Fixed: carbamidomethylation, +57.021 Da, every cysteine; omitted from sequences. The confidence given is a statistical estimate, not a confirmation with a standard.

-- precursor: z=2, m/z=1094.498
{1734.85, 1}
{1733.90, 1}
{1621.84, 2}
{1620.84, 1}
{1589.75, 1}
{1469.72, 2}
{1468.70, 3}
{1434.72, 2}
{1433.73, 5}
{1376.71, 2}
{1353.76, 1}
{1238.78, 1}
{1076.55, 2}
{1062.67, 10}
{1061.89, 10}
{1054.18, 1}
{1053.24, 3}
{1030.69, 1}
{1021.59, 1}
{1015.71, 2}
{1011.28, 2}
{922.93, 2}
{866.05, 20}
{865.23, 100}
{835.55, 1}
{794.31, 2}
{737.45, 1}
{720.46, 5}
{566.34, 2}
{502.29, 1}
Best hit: GTGPAAGSGVGPEEGEDPFEATR (confidence 0.90)
Chemical formula: C91H138N26O37 | Share of listed intensity explained: 13% | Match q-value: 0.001 | Species: Chlamydomonas reinhardtii | Order not shown by the fragments: G1-T2, G3-V10, G11-E14, G15-E16, P18-R23
Fragment annotation:
{1734.85, 1} [none]
{1733.90, 1} [none]
{1621.84, 2} [none]
{1620.84, 1} [none]
{1589.75, 1} [none]
{1469.72, 2} [b17+ M+1]
{1468.70, 3} [b17+]
{1434.72, 2} [y13+ M+1]
{1433.73, 5} [y13+]
{1376.71, 2} [none]
{1353.76, 1} [b16+]
{1238.78, 1} [none]
{1076.55, 2} [none]
{1062.67, 10} [none]
{1061.89, 10} [none]
{1054.18, 1} [none]
{1053.24, 3} [none]
{1030.69, 1} [none]
{1021.59, 1} [y9+]
{1015.71, 2} [y21++]
{1011.28, 2} [none]
{922.93, 2} [none]
{866.05, 20} [none]
{865.23, 100} [none]
{835.55, 1} [y7+]
{794.31, 2} [none]
{737.45, 1} [b10-H2O+]
{720.46, 5} [y6+]
{566.34, 2} [none]
{502.29, 1} [none]

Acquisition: The biological material was derived from Chlamydomonas reinhardtii. The peptides result from digestion with trypsin. The fragment scans are low resolution (about ±0.5 m/z).